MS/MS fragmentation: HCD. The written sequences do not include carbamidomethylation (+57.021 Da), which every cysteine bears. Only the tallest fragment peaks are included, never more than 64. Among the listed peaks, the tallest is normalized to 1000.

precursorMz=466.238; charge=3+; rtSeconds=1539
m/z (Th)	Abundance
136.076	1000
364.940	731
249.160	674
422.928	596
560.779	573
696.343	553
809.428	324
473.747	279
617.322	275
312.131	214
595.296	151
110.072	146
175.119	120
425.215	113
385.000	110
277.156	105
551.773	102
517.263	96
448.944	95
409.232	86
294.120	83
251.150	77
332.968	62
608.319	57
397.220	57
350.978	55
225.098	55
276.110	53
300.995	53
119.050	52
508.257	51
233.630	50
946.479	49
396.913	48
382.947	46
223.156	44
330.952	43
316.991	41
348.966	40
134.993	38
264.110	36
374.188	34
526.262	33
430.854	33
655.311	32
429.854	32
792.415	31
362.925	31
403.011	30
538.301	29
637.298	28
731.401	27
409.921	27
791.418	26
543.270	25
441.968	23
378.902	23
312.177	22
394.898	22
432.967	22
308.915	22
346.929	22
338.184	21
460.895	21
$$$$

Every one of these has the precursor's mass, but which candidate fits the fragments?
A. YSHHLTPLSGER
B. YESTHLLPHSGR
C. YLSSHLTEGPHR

Candidate C. Looking at matched b and y ions, we get 2 for A, 2 for B and 14 for C.

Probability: 0.99
Labelled peaks: 110.072 = imm(H) | 136.076 = imm(Y) | 175.119 = y1 | 223.156 = int. HL-CO | 225.098 = int. SH | 233.630 = y4 2+ | 249.160 = a2 | 251.150 = int. HL | 277.156 = b2 | 294.120 = int. SSH-H2O | 312.131 = int. SSH | 312.177 = y2 | 338.184 = int. SHL | 374.188 = y10 3+ | 409.232 = y3 | 425.215 = int. LSSH | 473.747 = y8 2+ | 508.257 = y9-H2O 2+ | 517.263 = y9 2+ | 543.270 = b10 2+ | 551.773 = y10-H2O 2+ | 560.779 = y10 2+ | 595.296 = y5 | 608.319 = y11-H2O 2+ | 617.322 = y11 2+ | 696.343 = y6 | 791.418 = y7-H2O | 809.428 = y7 | 946.479 = y8